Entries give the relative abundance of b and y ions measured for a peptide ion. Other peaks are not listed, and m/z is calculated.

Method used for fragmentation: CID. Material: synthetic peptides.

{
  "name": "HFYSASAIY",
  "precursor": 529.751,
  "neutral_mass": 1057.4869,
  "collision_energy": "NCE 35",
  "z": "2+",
  "mzs": [182.081,268.119,285.135,295.165,347.153,366.202,382.672,439.214,448.198,453.234,524.271,535.230,606.267,611.304,693.299,764.336,774.367,877.420,921.435],
  "intensities": [147,1,3,51,2,8,123,999,8,10,1,1,14,3,16,381,2,545,1],
  "ann": ["y1","b4++","b2","y2","b6++","y3","b7++","b8++","b3","y4","y5","b4","b5","y6","b6","b7","y7","b8","y8"]
}

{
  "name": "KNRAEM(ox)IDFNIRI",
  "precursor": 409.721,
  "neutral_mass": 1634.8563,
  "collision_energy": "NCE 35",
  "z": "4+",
  "mzs": [122.076,132.102,157.433,200.127,200.447,201.147,235.645,243.145,258.169,287.153,288.203,300.167,331.703,374.518,399.246,401.287,445.758,470.283,515.330,519.276,561.274,599.326,618.296,619.316,662.398,697.366,746.361,777.425,859.445,974.472],
  "intensities": [1,91,4,15,15,74,16,9,165,21,751,41,261,450,8,999,3,17,550,5,649,7,694,694,150,1,2,6,1,1],
  "ann": ["b2++","y1","b4+++","b3++","b5+++","y3++","b4++","b2","y4++","b7+++","y2","b5++","y5++","b9+++","b3","y3","y7++","b4","y4","y8++","b9++","b5","b10++","y10++","y5","y11++","b6","y6","b7","b8"]
}

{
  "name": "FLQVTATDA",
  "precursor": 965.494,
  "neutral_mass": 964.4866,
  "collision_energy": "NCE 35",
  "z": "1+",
  "mzs": [306.130,377.167,389.218,478.214,488.287,577.283,589.334,660.372,705.341,761.419,818.425,876.446],
  "intensities": [2,7,123,44,167,63,225,500,78,565,3,999],
  "ann": ["y3","y4","b3","y5","b4","y6","b5","b6","y7","b7","y8","b8"]
}

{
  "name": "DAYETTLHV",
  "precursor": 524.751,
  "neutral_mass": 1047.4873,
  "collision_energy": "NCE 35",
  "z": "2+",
  "mzs": [187.071,235.142,255.145,350.135,350.187,368.229,431.719,466.211,467.237,469.277,479.177,570.325,580.225,681.273,699.367,794.357,862.430,931.416,933.468],
  "intensities": [150,2,87,253,253,86,999,515,36,283,283,523,145,81,695,44,535,229,2],
  "ann": ["b2","y4++","y2","b3","y6++","y3","y7++","b8++","y8++","y4","b4","y5","b5","b6","y6","b7","y7","b8","y8"]
}

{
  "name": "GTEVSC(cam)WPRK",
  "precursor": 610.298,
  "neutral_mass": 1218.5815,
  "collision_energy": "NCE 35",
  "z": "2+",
  "mzs": [288.119,303.214,373.692,387.187,400.267,417.208,466.742,474.219,531.263,537.245,581.787,586.346,634.250,746.377,820.329,833.409,917.382,932.477,1061.520,1073.483],
  "intensities": [122,38,16,54,387,65,334,44,283,19,80,307,19,328,47,999,6,199,71,83],
  "ann": ["b3","y2","y5++","b4","y3","y6++","y7++","b5","y8++","b9++","y9++","y4","b6","y5","b7","y6","b8","y7","y8","b9"]
}

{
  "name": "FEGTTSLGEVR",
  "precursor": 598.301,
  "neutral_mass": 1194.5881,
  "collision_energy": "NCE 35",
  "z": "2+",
  "mzs": [175.119,274.187,277.118,287.171,334.140,381.211,403.230,435.187,460.246,460.251,524.767,536.235,573.336,623.267,660.367,736.351,761.415,793.373,862.463,919.484,922.415,1021.484,1048.527],
  "intensities": [12,126,337,1,60,3,53,102,430,430,39,41,174,23,307,67,395,9,90,999,43,21,26],
  "ann": ["y1","y2","b2","y5++","b3","y7++","y3","b4","y9++","y4","y10++","b5","y5","b6","y6","b7","y7","b8","y8","y9","b9","b10","y10"]
}

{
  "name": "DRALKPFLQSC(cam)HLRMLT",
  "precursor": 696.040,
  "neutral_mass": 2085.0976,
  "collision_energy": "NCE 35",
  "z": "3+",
  "mzs": [233.150,272.135,317.191,341.206,343.172,364.190,385.721,414.740,456.257,465.736,471.282,509.252,520.291,535.311,573.281,584.352,629.823,633.375,658.843,681.404,703.358,727.372,751.884,770.434,783.914,815.931,828.473,861.965,872.473,907.992,927.485,930.465,941.557,984.027,1017.497,1069.615,1145.555,1156.647,1258.640,1316.678,1405.708,1502.761],
  "intensities": [48,707,24,205,136,74,157,167,685,70,181,210,605,215,262,824,610,936,390,382,102,429,457,728,765,264,221,257,158,321,472,609,309,355,999,140,392,30,77,21,14,24],
  "ann": ["y2","b2","y5++","b6++","b3","y3","y6++","b7++","b4","y7++","b8++","y8++","y4","b9++","y9++","b5","y10++","y5","b11++","b6","y11++","b12++","y12++","y6","b13++","y13++","b7","b14++","y14++","y15++","b15++","y7","b8","b16++","y8","b9","y9","b10","y10","b11","y11","y12"]
}

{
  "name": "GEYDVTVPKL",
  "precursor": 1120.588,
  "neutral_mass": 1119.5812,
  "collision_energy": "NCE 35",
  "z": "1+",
  "mzs": [350.135,357.250,456.318,465.162,557.366,564.230,656.434,665.278,764.346,771.461,861.399,934.524,989.494,1063.567],
  "intensities": [107,634,204,324,359,516,421,437,999,95,40,417,68,2],
  "ann": ["b3","y3","y4","b4","y5","b5","y6","b6","b7","y7","b8","y8","b9","y9"]
}

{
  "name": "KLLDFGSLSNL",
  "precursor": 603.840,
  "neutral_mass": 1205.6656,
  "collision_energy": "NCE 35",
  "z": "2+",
  "mzs": [242.186,246.145,309.186,333.177,355.270,381.213,446.261,470.297,481.271,533.293,538.293,590.314,617.366,674.387,737.383,761.419,852.410,874.503,961.535,965.494,1075.578,1078.578],
  "intensities": [21,147,5,139,196,16,144,305,161,80,999,308,287,83,235,192,231,381,445,66,161,9],
  "ann": ["b2","y2","b5++","y3","b3","b7++","y4","b4","b9++","y5","b10++","y6","b5","b6","y7","b7","y8","b8","b9","y9","b10","y10"]
}

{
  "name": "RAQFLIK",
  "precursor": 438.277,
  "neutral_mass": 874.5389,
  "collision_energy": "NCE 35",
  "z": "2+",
  "mzs": [147.113,228.146,252.140,260.197,308.682,356.204,360.226,365.224,373.281,503.272,520.349,616.357,648.408,719.445,729.441],
  "intensities": [220,11,10,186,43,63,10,11,39,269,29,863,14,23,999],
  "ann": ["y1","b2","b4++","y2","b5++","b3","y6++","b6++","y3","b4","y4","b5","y5","y6","b6"]
}

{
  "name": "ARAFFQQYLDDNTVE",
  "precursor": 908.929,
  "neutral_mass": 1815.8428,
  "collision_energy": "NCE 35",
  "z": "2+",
  "mzs": [299.183,348.177,425.222,446.251,462.219,563.296,577.246,593.319,620.809,678.323,692.273,721.378,735.344,785.868,805.357,835.402,849.437,873.410,968.421,1012.500,1096.479,1125.584,1224.538,1240.611,1355.638,1371.606,1469.681,1518.675,1570.729,1589.712,1669.797],
  "intensities": [10,13,4,79,21,4,23,101,9,14,52,201,66,749,150,999,298,21,135,292,67,510,80,219,122,37,97,8,95,15,4],
  "ann": ["b3","y3","b7++","b4","y4","b9++","y5","b5","b10++","b11++","y6","b6","b12++","b13++","y7","b14++","b7","y14++","y8","b8","y9","b9","y10","b10","b11","y11","b12","y12","b13","y13","b14"]
}

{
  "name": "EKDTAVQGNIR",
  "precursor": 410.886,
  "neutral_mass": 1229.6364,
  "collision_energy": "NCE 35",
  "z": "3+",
  "mzs": [144.605,175.119,187.090,201.627,230.137,237.613,258.145,273.132,288.203,294.167,322.666,343.701,373.172,386.695,402.246,415.206,429.743,459.267,474.219,487.257,545.257,551.304,587.326,644.325,686.394,772.384,829.405],
  "intensities": [1,37,2,3,39,1,4,5,22,759,162,230,34,201,60,1,2,999,3,6,95,3,668,113,14,2,1],
  "ann": ["y2++","y1","b3++","y3++","y4++","b4++","b2","b5++","y2","y5++","b6++","y6++","b3","b7++","y3","b8++","y8++","y4","b4","y9++","b5","y10++","y5","b6","y6","b7","b8"]
}